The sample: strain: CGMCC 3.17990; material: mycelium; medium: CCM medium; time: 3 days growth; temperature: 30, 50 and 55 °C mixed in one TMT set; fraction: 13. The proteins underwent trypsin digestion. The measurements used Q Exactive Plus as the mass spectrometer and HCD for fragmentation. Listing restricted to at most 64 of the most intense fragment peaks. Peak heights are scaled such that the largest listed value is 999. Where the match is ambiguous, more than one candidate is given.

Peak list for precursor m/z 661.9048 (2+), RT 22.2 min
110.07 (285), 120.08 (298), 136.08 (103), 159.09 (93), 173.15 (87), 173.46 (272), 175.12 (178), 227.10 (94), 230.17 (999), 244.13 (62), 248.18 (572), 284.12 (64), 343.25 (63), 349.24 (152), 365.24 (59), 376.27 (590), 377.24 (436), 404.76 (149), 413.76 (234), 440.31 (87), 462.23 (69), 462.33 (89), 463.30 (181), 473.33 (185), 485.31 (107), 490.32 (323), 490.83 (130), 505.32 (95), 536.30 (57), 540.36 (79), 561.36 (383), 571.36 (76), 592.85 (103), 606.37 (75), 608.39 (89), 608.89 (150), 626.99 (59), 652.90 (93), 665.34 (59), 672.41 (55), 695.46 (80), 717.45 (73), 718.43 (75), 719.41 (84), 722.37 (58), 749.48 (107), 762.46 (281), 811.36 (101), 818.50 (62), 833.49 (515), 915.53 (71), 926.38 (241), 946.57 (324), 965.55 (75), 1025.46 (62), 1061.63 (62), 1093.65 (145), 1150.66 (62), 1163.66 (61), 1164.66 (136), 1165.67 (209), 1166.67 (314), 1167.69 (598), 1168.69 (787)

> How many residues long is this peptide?
It contains 8 residues.

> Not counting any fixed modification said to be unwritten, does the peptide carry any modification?
Yes - a TMT 6/10/11-plex tag on the N-terminus and a TMT 6/10/11-plex tag on K8.

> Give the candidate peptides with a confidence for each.
[+229.1629]-FIAVGTEK[+229.1629]
Estimated probability: 0.99

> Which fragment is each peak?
{"120.08": "immonium F", "230.17": "cleaved tag", "349.24": "a1", "376.27": "y1", "377.24": "b1", "462.33": "a2", "490.32": "b2", "505.32": "y2", "561.36": "b3", "606.37": "y3", "652.90": "parent-H2O++", "717.45": "b5", "762.46": "y5", "818.50": "b6", "833.49": "y6", "946.57": "y7"}